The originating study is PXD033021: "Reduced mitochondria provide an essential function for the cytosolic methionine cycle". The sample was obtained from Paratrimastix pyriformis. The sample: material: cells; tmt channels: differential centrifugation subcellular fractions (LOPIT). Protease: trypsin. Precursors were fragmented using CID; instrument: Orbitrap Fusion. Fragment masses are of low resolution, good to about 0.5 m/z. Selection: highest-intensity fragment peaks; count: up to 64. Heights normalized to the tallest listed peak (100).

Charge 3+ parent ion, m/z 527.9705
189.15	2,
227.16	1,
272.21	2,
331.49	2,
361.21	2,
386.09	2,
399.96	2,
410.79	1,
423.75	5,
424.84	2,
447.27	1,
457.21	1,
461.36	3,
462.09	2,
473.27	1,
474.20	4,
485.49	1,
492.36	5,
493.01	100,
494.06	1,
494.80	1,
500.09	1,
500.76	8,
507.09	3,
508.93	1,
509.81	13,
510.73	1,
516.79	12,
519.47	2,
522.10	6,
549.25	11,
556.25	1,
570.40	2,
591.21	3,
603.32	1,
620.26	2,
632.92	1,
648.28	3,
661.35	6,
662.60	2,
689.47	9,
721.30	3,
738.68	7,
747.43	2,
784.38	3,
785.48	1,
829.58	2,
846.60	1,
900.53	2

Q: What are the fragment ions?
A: y5^2+ at 331.49 | y6^2+ at 399.96 | b6^2+ at 461.36 | b7-H2O^2+ at 500.76 | y8^2+ at 507.09 | b7^2+ at 509.81 | prec-H2O^3+ at 522.10 | y5 at 661.35 | b5 at 784.38 | b5 iso1 at 785.48

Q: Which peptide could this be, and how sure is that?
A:
1) [+229.1629]-INLVDHPELFR (prob. 0.95)

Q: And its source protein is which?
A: Actin binding protein (PAPYR_5280, A0ABQ8UHQ0), residues 147 to 157.

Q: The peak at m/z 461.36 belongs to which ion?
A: The annotation at m/z 461.36 is b6^2+, which stands for the first 6 residues (INLVDH), charge 2+.

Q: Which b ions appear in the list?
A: b5, b6 and b7.

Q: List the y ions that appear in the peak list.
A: y5, y6 and y8.